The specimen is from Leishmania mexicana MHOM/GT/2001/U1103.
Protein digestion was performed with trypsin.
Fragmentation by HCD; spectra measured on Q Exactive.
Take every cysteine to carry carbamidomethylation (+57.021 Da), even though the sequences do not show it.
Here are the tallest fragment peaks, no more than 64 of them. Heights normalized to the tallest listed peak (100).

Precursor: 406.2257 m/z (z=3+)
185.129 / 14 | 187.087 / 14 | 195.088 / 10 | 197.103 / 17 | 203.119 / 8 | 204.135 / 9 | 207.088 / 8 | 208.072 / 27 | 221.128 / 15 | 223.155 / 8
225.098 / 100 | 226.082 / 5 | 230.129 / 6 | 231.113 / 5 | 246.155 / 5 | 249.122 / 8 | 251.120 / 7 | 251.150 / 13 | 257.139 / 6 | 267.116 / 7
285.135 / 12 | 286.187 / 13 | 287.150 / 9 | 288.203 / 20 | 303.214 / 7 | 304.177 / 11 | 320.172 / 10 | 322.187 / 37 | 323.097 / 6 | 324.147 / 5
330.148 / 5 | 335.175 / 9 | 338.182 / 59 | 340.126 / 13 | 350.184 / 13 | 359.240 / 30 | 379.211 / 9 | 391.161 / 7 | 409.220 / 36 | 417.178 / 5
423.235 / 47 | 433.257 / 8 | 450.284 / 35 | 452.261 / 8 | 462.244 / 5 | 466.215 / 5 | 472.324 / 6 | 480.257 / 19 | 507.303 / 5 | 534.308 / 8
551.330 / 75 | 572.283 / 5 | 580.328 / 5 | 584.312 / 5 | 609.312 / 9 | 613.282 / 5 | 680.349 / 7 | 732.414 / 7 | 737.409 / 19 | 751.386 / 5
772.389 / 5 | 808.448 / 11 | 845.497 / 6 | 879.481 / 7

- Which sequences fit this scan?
  SHLAAWTFRK
Reliability: near certain, 99%

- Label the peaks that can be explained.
  185.129 [int. LA]; 197.103 [a2]; 207.088 [b2-H2O]; 221.128 [int. TF-CO]; 223.155 [int. HL-CO]; 225.098 [b2]; 231.113 [int. TF-H2O]; 249.122 [int. TF]; 251.150 [int. HL]; 286.187 [y2-NH3]; 303.214 [y2]; 304.177 [int. FR]; 320.172 [b3-H2O]; 322.187 [int. HLA]; 338.182 [b3]; 409.220 [b4]; 433.257 [y3-NH3]; 450.284 [y3]; 452.261 [a5]; 462.244 [b5-H2O]; 480.257 [b5]; 534.308 [y4-NH3]; 551.330 [y4]; 737.409 [y5]; 808.448 [y6]; 879.481 [y7]

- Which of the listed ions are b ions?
  b2, b3, b4 and b5.

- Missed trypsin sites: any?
  n = 1; after R9.

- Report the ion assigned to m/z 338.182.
  The ion b3 accounts for m/z 338.182: the first 3 residues (SHL), charge 1+.

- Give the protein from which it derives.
  Flagellar radial spoke protein-like (LMXM_08_29_0660, E9AM12), residues 473 to 482.